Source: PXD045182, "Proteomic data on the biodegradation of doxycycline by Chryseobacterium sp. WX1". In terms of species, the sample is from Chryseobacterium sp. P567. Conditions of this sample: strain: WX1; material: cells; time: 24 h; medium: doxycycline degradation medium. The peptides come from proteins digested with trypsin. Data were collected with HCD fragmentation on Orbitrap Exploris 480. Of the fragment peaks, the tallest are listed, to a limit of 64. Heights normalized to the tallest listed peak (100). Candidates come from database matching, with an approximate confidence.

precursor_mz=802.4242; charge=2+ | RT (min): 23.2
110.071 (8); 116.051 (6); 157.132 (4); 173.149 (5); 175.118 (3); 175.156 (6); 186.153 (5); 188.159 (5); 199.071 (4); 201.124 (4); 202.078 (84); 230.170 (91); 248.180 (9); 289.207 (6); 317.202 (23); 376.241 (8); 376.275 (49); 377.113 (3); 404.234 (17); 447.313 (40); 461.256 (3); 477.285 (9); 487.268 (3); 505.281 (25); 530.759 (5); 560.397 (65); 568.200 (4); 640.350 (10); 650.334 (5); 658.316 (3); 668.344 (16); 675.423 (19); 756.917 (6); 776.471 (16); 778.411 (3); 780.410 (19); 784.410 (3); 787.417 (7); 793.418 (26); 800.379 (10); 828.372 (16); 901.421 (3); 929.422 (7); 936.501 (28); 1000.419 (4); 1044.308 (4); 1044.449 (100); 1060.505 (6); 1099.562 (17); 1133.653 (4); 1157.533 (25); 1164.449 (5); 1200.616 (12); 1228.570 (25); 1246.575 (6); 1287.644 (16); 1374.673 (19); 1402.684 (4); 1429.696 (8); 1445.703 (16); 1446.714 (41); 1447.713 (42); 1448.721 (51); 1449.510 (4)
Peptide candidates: {"[+229.1629]-SSTYC[+57.0215]TDIAK[+229.1629]": "99%"}
PTMs: a TMT 6/10/11-plex tag on the N-terminus, carbamidomethylation on C5 and a TMT 6/10/11-plex tag on K10 | Elemental formula: C63[13C]8H116N14[15N]2O23S | Calculated monoisotopic mass: 1602.8329 Da | Error: +0.6 ppm | Cleavages seen: 9 of 9 | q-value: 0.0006 | Observed mass: 1602.834 Da | Order not fixed by the main ion series: none
Fragment assignments:
110.071 (8) (n/a); 116.051 (6) (n/a); 157.132 (4) (n/a); 173.149 (5) (n/a); 175.118 (3) (n/a); 175.156 (6) (n/a); 186.153 (5) (n/a); 188.159 (5) (n/a); 199.071 (4) (n/a); 201.124 (4) (n/a); 202.078 (84) (n/a); 230.170 (91) (tag ion); 248.180 (9) (n/a); 289.207 (6) (a1); 317.202 (23) (b1); 376.241 (8) (a2); 376.275 (49) (y1); 377.113 (3) (int. C[+57.0215]TD); 404.234 (17) (b2); 447.313 (40) (y2); 461.256 (3) (n/a); 477.285 (9) (a3); 487.268 (3) (b3-H2O); 505.281 (25) (b3); 530.759 (5) (n/a); 560.397 (65) (y3); 568.200 (4) (n/a); 640.350 (10) (a4); 650.334 (5) (b4-H2O); 658.316 (3) (n/a); 668.344 (16) (b4); 675.423 (19) (y4); 756.917 (6) (n/a); 776.471 (16) (y5); 778.411 (3) (n/a); 780.410 (19) (n/a); 784.410 (3) (n/a); 787.417 (7) (n/a); 793.418 (26) (precursor-H2O^2); 800.379 (10) (a5); 828.372 (16) (b5); 901.421 (3) (a6); 929.422 (7) (b6); 936.501 (28) (y6); 1000.419 (4) (n/a); 1044.308 (4) (n/a); 1044.449 (100) (b7); 1060.505 (6) (n/a); 1099.562 (17) (y7); 1133.653 (4) (n/a); 1157.533 (25) (b8); 1164.449 (5) (n/a); 1200.616 (12) (y8); 1228.570 (25) (b9); 1246.575 (6) (n/a); 1287.644 (16) (y9); 1374.673 (19) (n/a); 1402.684 (4) (n/a); 1429.696 (8) (n/a); 1445.703 (16) (n/a); 1446.714 (41) (n/a); 1447.713 (42) (n/a); 1448.721 (51) (n/a); 1449.510 (4) (n/a)